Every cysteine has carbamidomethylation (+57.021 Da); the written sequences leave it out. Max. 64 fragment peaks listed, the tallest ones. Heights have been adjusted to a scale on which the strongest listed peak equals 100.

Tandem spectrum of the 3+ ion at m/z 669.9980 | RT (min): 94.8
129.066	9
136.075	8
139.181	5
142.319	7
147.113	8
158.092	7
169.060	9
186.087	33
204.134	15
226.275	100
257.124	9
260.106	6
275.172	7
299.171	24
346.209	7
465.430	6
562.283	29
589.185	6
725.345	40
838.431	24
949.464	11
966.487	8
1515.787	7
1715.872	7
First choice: GQLVQQEMQQLYSEAAGK (almost certain)
Molecular formula: C85H138N24O30S
Monoisotopic mass: 2006.9731 Da
Precursor error: -0.5 ppm
Intensity explained: 65%
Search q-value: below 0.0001
Protein match: methionine--tRNA ligase (CHLRE_02g087950v5, A0A2K3E124)
Neutral mass: 2006.972 Da
Explained peaks: {"y1": 147.113, "y2": 204.134, "y3": 275.172, "y4": 346.209, "y6": 562.283, "y7": 725.345, "y8": 838.431, "y9": 966.487, "b2": 186.087, "b3": 299.171, "y9-NH3": 949.464, "b2-NH3": 169.060, "a2": 158.092, "internal AG": 129.066, "internal QQ": 257.124, "internal MQ": 260.106, "Imm-Y": 136.075}

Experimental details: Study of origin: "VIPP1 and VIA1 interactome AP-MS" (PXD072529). Species in the dataset: Synechocystis sp. PCC 6803 and Chlamydomonas reinhardtii. Conditions of this sample: extract: co-immunoprecipitation eluate, in-gel trypsin digest. Digestion was done with trypsin. The fragmentation method was HCD.